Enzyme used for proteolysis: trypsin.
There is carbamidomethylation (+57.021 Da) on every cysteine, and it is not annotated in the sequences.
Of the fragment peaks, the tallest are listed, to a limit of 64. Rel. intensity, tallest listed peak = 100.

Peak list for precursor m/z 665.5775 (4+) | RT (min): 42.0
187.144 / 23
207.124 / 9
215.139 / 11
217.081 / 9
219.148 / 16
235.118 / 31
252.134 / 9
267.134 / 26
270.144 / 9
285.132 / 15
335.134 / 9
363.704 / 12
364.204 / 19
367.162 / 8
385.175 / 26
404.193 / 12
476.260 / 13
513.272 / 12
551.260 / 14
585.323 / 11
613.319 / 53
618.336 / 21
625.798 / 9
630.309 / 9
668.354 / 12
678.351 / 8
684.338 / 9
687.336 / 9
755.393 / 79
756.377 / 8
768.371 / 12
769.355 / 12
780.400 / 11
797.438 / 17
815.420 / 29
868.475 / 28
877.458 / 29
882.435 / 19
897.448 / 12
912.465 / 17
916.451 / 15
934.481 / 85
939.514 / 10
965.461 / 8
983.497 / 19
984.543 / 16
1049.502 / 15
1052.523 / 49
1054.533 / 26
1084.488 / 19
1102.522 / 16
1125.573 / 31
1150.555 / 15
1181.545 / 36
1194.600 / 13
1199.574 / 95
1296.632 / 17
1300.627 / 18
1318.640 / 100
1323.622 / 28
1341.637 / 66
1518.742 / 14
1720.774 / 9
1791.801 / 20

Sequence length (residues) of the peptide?
Residues: 26.

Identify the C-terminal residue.
Threonine, i.e. T.

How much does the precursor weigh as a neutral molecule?
Mass (neutral) 2658.281 Da, computed as (m/z − 1.00728) × 4.

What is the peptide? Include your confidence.
* AAPHGAIHLADASEPATDGPTKFHFT [very strong]

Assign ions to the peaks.
mz,ion
207.124,PH-28 internal
217.081,SE internal
235.118,PH internal
252.134,PAT-18 internal
267.134,y(2)
270.144,PAT internal
285.132,FH internal
404.193,y(3)
476.260,PHGAI internal
551.260,y(4)
613.319,PHGAIH internal
618.336,b(7)
755.393,b(8)
780.400,y(6)
868.475,b(9)
877.458,y(7)
916.451,y(8)-18
934.481,y(8)
939.514,b(10)
1049.502,y(9)
1054.533,b(11)
1125.573,b(12)
1150.555,y(10)
1194.600,b(13)-18
1300.627,y(12)-18
1318.640,y(12)
1323.622,b(14)-18
1341.637,b(14)
1720.774,y(16)
1791.801,y(17)

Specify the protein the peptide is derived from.
PH domain-containing protein (SMACR_00211, A0A8S9A1B3), residues 152 to 177.

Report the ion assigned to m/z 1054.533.
The peak at m/z 1054.533 comes from b(11), that is, the first 11 residues (AAPHGAIHLAD), charge 1+.

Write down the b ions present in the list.
b7, b8, b9, b10, b11, b12 and b14.

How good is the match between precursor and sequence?
The calculated m/z comes out at 665.5779, for an error of -0.7 ppm.